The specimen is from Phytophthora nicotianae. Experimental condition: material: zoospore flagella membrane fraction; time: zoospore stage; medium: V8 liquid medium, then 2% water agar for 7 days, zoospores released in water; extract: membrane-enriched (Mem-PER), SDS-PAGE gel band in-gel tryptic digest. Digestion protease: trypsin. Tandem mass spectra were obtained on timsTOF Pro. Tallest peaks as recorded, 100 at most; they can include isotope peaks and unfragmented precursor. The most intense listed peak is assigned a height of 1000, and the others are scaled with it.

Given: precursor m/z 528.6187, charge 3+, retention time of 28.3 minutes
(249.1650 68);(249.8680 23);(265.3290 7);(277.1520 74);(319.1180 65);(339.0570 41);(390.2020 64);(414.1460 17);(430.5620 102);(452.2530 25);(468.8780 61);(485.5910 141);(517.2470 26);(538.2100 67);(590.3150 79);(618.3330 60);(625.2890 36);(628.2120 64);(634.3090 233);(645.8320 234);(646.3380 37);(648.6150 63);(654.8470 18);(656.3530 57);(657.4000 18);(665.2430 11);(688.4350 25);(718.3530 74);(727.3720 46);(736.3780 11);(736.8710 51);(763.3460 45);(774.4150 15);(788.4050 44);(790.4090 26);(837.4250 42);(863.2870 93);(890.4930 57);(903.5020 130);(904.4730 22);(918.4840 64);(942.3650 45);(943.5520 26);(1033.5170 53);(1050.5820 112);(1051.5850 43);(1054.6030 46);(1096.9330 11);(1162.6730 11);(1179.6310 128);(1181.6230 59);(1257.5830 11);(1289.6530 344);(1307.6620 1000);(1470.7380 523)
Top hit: LYQEFIRPFQDK
Reliability: very likely, 90%
Modified residues: none; Precursor mass error: +12.5 ppm; Backbone bonds with an ion: 8 of 11; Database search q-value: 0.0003; Observed mass: 1582.834 Da
Peak identities: 277.1520 (b2) | 390.2020 (y3) | 452.2530 (y7²⁺) | 590.3150 (y9²⁺) | 634.3090 (y5) | 645.8320 (y10-NH3²⁺) | 646.3380 (y10-NH3²⁺+i) | 727.3720 (y11-NH3²⁺) | 790.4090 (y6) | 903.5020 (y7) | 1050.5820 (y8) | 1051.5850 (y8+i) | 1179.6310 (y9) | 1289.6530 (y10-H2O) | 1307.6620 (y10) | 1470.7380 (y11)